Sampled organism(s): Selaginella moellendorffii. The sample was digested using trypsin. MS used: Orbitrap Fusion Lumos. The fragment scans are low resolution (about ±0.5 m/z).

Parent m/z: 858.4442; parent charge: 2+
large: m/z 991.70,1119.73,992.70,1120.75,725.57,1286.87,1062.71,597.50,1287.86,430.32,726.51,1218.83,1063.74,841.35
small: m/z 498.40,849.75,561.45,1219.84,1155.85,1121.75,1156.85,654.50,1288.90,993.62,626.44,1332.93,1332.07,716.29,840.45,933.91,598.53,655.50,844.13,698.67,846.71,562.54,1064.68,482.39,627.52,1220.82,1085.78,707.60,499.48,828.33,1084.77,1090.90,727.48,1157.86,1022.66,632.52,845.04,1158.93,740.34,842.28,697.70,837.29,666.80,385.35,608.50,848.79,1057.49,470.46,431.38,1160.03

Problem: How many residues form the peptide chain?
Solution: It contains 17 residues.

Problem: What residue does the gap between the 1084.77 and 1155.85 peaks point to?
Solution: The interval measures 71.08 and matches alanine (A), residue mass 71.04.

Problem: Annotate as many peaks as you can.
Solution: 385.35 [b4], 430.32 [y4], 431.38 [y4 isotope], 470.46 [a5], 498.40 [b5], 499.48 [b5 isotope], 561.45 [y5], 562.54 [y5 isotope], 597.50 [b6], 598.53 [b6 isotope], 626.44 [a7], 632.52 [y6], 654.50 [b7], 707.60 [b8-18], 716.29 [y14^2], 725.57 [b8], 726.51 [b8 isotope], 849.75 [p-18^2], 991.70 [y9], 992.70 [y9 isotope], 1062.71 [y10], 1063.74 [y10 isotope], 1084.77 [b11], 1119.73 [y11], 1120.75 [y11 isotope], 1155.85 [b12], 1218.83 [y12], 1219.84 [y12 isotope], 1286.87 [b13], 1287.86 [b13 isotope], 1332.07 [y13], 1332.93 [y13 isotope]

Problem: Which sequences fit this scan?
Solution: DAVVLVGAPDFAMPTGR (near certain, 99%)

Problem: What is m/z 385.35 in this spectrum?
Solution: That's b4 at m/z 385.35, in other words the first 4 residues (DAVV), charge 1+.